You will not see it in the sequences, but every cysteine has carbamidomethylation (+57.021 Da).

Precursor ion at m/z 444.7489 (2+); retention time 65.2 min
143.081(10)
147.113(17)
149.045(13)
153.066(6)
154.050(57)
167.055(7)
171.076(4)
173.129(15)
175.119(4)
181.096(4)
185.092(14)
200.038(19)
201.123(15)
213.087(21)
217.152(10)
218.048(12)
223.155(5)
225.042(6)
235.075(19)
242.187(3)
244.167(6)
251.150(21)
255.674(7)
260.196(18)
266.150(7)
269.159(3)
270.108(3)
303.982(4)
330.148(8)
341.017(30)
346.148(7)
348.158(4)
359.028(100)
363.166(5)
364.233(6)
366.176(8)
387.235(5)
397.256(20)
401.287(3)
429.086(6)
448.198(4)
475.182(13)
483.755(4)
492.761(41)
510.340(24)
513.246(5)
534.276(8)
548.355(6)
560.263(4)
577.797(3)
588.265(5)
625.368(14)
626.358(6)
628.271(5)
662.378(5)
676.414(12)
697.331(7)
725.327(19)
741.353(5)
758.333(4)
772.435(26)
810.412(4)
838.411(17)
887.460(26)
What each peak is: 213.087 -> b2, 185.092 -> a2, 676.414 -> y6, 548.355 -> y4, 387.235 -> y7++, 175.119 -> y1, 401.287 -> y3, 270.108 -> b3
Top hit: DPGAFLIR - 80% / PDGAFLIR - 5%
Probably mixed in: ISM(+15.99)PDFDLHLK (3+), giving 147.113 -> y1, 201.123 -> b2, 260.196 -> y2, 348.158 -> b3, 397.256 -> y3, 510.340 -> y4, 625.368 -> y5, 772.435 -> y6, 887.460 -> y7

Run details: The sample analysed here came from Bos taurus. Recorded for this sample: material: testes parenchyma. Proteins were cut into peptides with trypsin. Measured on Q Exactive (HCD).